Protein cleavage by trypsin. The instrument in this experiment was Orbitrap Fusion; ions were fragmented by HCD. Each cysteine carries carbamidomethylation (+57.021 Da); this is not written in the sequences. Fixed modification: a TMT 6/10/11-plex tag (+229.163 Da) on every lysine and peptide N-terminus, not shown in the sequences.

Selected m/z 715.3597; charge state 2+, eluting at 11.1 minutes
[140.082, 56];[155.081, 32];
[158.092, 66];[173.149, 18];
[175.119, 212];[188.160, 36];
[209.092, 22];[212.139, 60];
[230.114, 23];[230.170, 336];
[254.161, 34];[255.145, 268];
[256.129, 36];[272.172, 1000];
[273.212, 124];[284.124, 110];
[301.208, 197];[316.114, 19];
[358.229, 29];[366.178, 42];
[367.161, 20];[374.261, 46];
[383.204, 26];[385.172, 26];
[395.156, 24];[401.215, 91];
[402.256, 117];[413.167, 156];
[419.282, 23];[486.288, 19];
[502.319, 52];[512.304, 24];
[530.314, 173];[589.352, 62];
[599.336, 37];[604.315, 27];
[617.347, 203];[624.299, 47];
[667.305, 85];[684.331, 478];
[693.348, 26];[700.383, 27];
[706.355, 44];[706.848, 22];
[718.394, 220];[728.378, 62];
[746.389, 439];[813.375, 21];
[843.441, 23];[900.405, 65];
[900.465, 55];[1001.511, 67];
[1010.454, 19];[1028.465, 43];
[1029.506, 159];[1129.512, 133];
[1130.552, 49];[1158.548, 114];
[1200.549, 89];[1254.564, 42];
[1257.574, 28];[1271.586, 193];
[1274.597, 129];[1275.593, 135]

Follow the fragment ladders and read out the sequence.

A neutral mass of 1428.705 Da follows from the precursor at m/z 715.3597 with charge 2+.

From a start of water plus a proton (19.018), the y ions read from the C-terminal end:
y1 175.119: +156.101 = R
y2 272.172: +97.053 = P
y3 401.215: +129.043 = E
y 684.331: +283.116 = possibly P + W (order not shown)
y 813.375: +129.044 = E
y 900.405: +87.030 = S
y 1028.465: +128.060 = Q
y 1129.512: +101.047 = T
Interval from the last y ion to the full peptide (MH+): 300.20 = A with the terminal +229.16

Reading the b ions from the N-terminus, with a proton (1.007) as the start:
b1 301.208: +300.201 = A with the terminal +229.16
b2 402.256: +101.048 = T
b3 530.314: +128.058 = Q
b4 617.347: +87.033 = S
b5 746.389: +129.042 = E
b6 843.441: +97.052 = P
b7 900.465: +57.024 = G
b8 1029.506: +129.041 = E
b9 1158.548: +129.042 = E
From the end of the b ladder to the whole peptide (MH+, less water): 253.15 = possibly P + R (order not shown)

The spectrum is assigned to ATQSEPGEEPR, calculated mass 1428.705 Da.

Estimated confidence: 99%
Explained peaks: 155.081 (internal PG); 158.092 (y1-NH3); 175.119 (y1); 230.114 (internal TQ); 230.170 (cleaved tag); 254.161 (y2-H2O); 255.145 (y2-NH3); 272.172 (y2); 273.212 (a1); 284.124 (internal EPG); 301.208 (b1); 316.114 (internal GEE); 374.261 (a2); 383.204 (y3-H2O); 401.215 (y3); 402.256 (b2); 413.167 (internal EPGE); 502.319 (a3); 512.304 (b3-H2O); 530.314 (b3); 589.352 (a4); 599.336 (b4-H2O); 617.347 (b4); 667.305 (y6-NH3); 684.331 (y6); 706.355 (precursor-H2O++); 706.848 (precursor-NH3++); 718.394 (a5); 728.378 (b5-H2O); 746.389 (b5); 813.375 (y7); 843.441 (b6); 900.405 (y8); 900.465 (b7); 1001.511 (a8); 1010.454 (y9-H2O); 1028.465 (y9); 1029.506 (b8); 1129.512 (y10); 1130.552 (a9); 1158.548 (b9)